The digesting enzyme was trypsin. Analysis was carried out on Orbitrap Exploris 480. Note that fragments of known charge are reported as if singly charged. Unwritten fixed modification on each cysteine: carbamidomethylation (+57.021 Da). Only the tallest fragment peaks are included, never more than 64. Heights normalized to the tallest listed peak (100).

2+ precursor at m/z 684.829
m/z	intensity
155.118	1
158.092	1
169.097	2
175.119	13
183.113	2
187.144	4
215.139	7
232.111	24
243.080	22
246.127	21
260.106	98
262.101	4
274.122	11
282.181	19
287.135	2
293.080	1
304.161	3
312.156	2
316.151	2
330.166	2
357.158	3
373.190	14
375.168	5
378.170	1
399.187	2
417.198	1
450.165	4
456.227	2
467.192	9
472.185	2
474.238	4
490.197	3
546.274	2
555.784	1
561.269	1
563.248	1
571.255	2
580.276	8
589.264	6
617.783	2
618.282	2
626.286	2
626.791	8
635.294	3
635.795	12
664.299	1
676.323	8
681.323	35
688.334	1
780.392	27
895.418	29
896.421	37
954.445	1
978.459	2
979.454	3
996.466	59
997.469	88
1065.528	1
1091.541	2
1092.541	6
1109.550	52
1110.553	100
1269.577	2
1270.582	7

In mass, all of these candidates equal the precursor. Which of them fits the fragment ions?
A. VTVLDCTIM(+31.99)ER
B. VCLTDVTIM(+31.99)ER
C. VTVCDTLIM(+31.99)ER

B. Matched b and y fragment ions: 8 for A, 16 for B and 6 for C.

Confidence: fairly confident, 90%
Fragment matches:
- y1-NH3, 158.092
- y1, 175.119
- int LT-CO, 187.144
- int LT, 215.139
- a2, 232.111
- int CL-CO, 246.127
- b2, 260.106
- int CL, 274.122
- y2-NH3, 287.135
- int M(+31.99)E, 293.080
- y2, 304.161
- int LTD-H2O, 312.156
- int TDV, 316.151
- int LTD, 330.166
- int CLT-H2O, 357.158
- b3, 373.190
- int CLT, 375.168
- int TIM(+31.99), 378.170
- int TDVT, 417.198
- y3-NH3, 450.165
- b4-H2O, 456.227
- y3, 467.192
- b4, 474.238
- int CLTD, 490.197
- y9-H2O++, 546.274
- a5, 561.269
- y4-NH3, 563.248
- b5-H2O, 571.255
- y4, 580.276
- b5, 589.264
- y10-H2O++, 626.286
- y10++, 635.294
- y5-NH3, 664.299
- y5, 681.323
- b6, 688.334
- y6, 780.392
- y7, 895.418
- y8-H2O, 978.459
- y8, 996.466
- y9-H2O, 1091.541
- y9, 1109.550
- y10, 1269.577